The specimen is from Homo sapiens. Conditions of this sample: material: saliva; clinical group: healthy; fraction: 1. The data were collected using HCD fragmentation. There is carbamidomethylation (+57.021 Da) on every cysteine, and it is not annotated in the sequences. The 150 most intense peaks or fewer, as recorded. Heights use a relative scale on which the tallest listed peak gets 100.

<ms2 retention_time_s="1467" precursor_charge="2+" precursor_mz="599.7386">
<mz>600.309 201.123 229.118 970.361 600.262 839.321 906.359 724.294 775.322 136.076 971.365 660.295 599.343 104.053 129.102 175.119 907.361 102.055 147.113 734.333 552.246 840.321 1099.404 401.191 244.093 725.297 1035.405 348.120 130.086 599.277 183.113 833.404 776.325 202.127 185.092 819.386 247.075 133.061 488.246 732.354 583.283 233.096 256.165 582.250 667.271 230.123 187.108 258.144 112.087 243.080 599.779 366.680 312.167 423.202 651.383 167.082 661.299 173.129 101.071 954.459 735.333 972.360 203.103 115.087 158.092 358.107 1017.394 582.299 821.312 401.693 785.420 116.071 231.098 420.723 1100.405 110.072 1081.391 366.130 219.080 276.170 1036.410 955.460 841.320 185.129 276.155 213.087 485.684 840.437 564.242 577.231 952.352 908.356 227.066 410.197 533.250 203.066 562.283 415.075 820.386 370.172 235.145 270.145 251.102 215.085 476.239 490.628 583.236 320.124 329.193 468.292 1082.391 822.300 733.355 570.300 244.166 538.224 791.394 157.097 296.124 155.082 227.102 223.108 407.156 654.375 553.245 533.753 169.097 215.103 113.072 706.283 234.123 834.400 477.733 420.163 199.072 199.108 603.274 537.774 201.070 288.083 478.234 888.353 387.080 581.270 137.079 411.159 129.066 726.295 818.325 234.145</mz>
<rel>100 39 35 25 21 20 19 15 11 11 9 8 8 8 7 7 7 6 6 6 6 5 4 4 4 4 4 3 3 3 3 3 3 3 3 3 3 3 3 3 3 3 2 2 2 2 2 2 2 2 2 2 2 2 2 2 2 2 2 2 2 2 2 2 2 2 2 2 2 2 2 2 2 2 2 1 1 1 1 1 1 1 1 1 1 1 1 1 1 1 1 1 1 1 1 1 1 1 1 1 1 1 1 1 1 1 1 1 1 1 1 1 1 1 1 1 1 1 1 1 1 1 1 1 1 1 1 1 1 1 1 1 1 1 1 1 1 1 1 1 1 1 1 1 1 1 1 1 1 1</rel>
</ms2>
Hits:
* VEMDGDEM[Oxidation]TR	99%
Formula: C45H75N13O21S2 | Calculated monoisotopic mass: 1197.4642 Da | Bond coverage: 9 of 9 | From protein: Isocitrate dehydrogenase [NADP], mitochondrial (IDH2, P48735) | Position in protein: 51-60 | Taxon: Homo sapiens | Observed mass: 1197.463 Da
Peak labels: 201.123 = a2 | 229.118 = b2 | 970.361 = y8 | 839.321 = y7 | 906.359 = y8-CH4SO | 724.294 = y6 | 775.322 = y7-CH4SO | 971.365 = y8 13C | 660.295 = y6-CH4SO | 104.053 = immonium M | 175.119 = y1 | 907.361 = y8-CH4SO 13C | 102.055 = immonium E | 552.246 = y4 | 840.321 = y7 13C | 1099.404 = y9 | 725.297 = y6 13C | 1035.405 = y9-CH4SO | 776.325 = y7-CH4SO 13C | 202.127 = a2 13C | 247.075 = internal MD | 488.246 = y4-CH4SO | 667.271 = y5 | 230.123 = b2 13C | 112.087 = immonium R-NH3 | 423.202 = y3 | 661.299 = y6-CH4SO 13C | 972.360 = y8 13C2 | 158.092 = y1-NH3 | 821.312 = y7-H2O | 1100.405 = y9 13C | 1081.391 = y9-H2O | 219.080 = internal MD-CO | 276.170 = y2 | 1036.410 = y9-CH4SO 13C | 841.320 = y7 13C2 | 485.684 = y8++ | 952.352 = y8-H2O | 1082.391 = y9-H2O 13C | 822.300 = y7-NH3 | 553.245 = y4 13C | 706.283 = y6-H2O | 420.163 = y7++ | 603.274 = y5-CH4SO | 288.083 = internal DGD | 411.159 = y7-H2O++ | 726.295 = y6 13C2